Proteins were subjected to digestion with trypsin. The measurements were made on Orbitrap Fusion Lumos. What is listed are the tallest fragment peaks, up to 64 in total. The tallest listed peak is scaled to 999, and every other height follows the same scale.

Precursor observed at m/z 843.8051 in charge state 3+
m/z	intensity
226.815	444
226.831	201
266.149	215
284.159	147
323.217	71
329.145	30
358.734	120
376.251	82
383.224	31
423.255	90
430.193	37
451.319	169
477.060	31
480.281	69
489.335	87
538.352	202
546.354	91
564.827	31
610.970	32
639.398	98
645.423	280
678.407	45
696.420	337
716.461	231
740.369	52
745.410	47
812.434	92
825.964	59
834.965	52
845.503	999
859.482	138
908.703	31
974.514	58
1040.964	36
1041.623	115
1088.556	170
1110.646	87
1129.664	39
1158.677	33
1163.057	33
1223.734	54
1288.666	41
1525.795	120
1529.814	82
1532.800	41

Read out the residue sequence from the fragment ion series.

Precursor at m/z 843.8051 and 3+, hence neutral mass 2528.393 Da.

Start at 19.018 (water plus a proton) and follow the y series from the C-terminus:
y1 451.319: +432.301 = K(+304.21)
y2 538.352: +87.033 = S
y3 639.398: +101.046 = T
y4 696.420: +57.022 = G
y5 859.482: +163.062 = Y
y6 974.514: +115.032 = D
y7 1088.556: +114.042 = N
y9 1288.666: +200.110 = a mass that would fit L/I + S, or T + V
Remaining mass between the last y ion and MH+: 1240.73 = residues left unassigned

In the b series, reading runs from the N-terminus and begins at a proton (1.007):
b1 376.251: +375.244 = A with the terminal +304.21
b2 489.335: +113.084 = L/I
b3 546.354: +57.019 = G
b4 645.423: +99.069 = V
b5 716.461: +71.038 = A
b6 845.503: +129.042 = E
b8 1041.623: +196.120 = a mass that would fit P + V

b 1041.623 plus y 1288.666 differs from the neutral mass plus two protons by 200.12 = a mass that would fit L/I + S, or T + V

The steps fix [TMTpro]-ALGVAE[196.120 Da][200.12 Da][200.110 Da]NDYGTSK[TMTpro], where a mass stands for residues that they leave open. Each L may be isoleucine.

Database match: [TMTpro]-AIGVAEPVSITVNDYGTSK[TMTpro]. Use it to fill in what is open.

Gap 196.120 -> PV (196.121)
Gap 200.12 -> SI (200.116)
Gap 200.110 -> TV (200.116)
The whole peptide comes to 2528.398 Da, against 2528.393 measured.

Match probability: 0.99
Fragment matches: 845.503 [b(6)] | 696.420 [y(4)] | 645.423 [b(4)] | 716.461 [b(5)] | 266.149 [int. PVS-H2O] | 538.352 [y(2)] | 1088.556 [y(7)] | 451.319 [y(1)] | 284.159 [int. PVS] | 859.482 [y(5)] | 1041.623 [b(8)] | 639.398 [y(3)] | 546.354 [b(3)] | 489.335 [b(2)] | 1110.646 [b(9)-H2O] | 376.251 [b(1)] | 974.514 [y(6)] | 1223.734 [b(10)-H2O] | 678.407 [y(4)-H2O] | 1288.666 [y(9)] | 430.193 [int. TVND] | 329.145 [int. VND]